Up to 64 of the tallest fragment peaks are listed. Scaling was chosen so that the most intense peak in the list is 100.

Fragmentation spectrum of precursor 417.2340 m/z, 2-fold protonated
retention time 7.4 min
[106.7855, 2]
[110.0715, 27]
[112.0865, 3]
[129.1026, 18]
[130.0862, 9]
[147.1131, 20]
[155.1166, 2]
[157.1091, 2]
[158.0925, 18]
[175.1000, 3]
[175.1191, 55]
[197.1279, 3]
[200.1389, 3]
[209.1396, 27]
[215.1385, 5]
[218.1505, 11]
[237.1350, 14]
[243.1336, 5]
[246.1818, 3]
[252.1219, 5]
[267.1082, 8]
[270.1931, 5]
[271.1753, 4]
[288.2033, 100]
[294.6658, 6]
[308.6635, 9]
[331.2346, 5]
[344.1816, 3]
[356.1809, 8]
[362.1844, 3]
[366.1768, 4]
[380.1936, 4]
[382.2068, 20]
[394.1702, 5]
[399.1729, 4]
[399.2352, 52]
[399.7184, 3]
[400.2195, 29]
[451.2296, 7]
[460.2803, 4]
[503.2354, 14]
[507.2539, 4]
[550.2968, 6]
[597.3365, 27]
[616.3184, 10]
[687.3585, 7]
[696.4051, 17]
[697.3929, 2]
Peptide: HVHELAK (good, 90%)
Elemental formula: C37H60N12O10 | Precursor error: -2.5 ppm | Matched intensity: 42% | Protein: Fructose-bisphosphate aldolase (Celly_0650, F0RB83) | Position in protein: 89-95 | Species: Cellulophaga lytica | Measured neutral mass: 832.453 Da
Assigned peaks:
[106.7855, 2] <?>
[110.0715, 27] <H immonium>
[112.0865, 3] <?>
[129.1026, 18] <y1-H2O>
[130.0862, 9] <y1-NH3>
[147.1131, 20] <y1>
[155.1166, 2] <?>
[157.1091, 2] <?>
[158.0925, 18] <?>
[175.1000, 3] <?>
[175.1191, 55] <?>
[197.1279, 3] <?>
[200.1389, 3] <y2-H2O>
[209.1396, 27] <a2>
[215.1385, 5] <?>
[218.1505, 11] <y2>
[237.1350, 14] <b2>
[243.1336, 5] <?>
[246.1818, 3] <?>
[252.1219, 5] <b4++>
[267.1082, 8] <?>
[270.1931, 5] <?>
[271.1753, 4] <?>
[288.2033, 100] <?>
[294.6658, 6] <?>
[308.6635, 9] <b5++>
[331.2346, 5] <y3>
[344.1816, 3] <b6++>
[356.1809, 8] <b3-H2O>
[362.1844, 3] <internal HEL-H2O>
[366.1768, 4] <internal VHE>
[380.1936, 4] <internal HEL>
[382.2068, 20] <?>
[394.1702, 5] <?>
[399.1729, 4] <?>
[399.2352, 52] <?>
[399.7184, 3] <?>
[400.2195, 29] <?>
[451.2296, 7] <internal HELA>
[460.2803, 4] <y4>
[503.2354, 14] <b4>
[507.2539, 4] <?>
[550.2968, 6] <?>
[597.3365, 27] <y5>
[616.3184, 10] <b5>
[687.3585, 7] <b6>
[696.4051, 17] <y6>
[697.3929, 2] <?>

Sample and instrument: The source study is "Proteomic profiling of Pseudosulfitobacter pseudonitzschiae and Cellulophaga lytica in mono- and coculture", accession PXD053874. The study's record names Cellulophaga lytica and Pseudosulfitobacter pseudonitzschiae. Recorded for this sample: material: cells from agar colonies; medium: RMAR agar (1.2% agar). Proteolysis: trypsin. Spectra were acquired by HCD fragmentation; the instrument was Orbitrap Exploris 480.